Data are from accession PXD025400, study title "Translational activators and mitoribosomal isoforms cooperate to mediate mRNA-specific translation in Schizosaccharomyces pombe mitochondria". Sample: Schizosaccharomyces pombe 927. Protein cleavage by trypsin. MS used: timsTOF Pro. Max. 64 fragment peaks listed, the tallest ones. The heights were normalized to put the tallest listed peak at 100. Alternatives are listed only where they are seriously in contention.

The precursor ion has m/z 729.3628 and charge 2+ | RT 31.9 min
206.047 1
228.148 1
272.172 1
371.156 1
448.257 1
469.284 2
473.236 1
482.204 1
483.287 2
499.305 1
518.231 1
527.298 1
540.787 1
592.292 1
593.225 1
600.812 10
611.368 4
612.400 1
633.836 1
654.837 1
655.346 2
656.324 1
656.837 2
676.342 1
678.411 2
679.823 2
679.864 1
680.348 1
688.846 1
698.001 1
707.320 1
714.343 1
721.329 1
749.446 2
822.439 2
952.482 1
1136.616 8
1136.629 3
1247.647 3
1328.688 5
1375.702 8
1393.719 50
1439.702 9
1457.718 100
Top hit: EQPSGEAM(ox)IARPR [0.90]
Molecular formula: C59H100N20O21S | Monoisotopic mass: 1456.7093 Da | Cleavages seen: 5 of 12 | Stretches of unproven order: P3-M8, A10-R11, P12-R13
Fragment matches: 1457.718 = precursor, 600.812 = y11²⁺, 1136.616 = y11-CH4SO, 1328.688 = y12, 656.324 = y12-NH3²⁺, 499.305 = y4, 592.292 = y11-NH3²⁺, 272.172 = y2, 612.400 = y5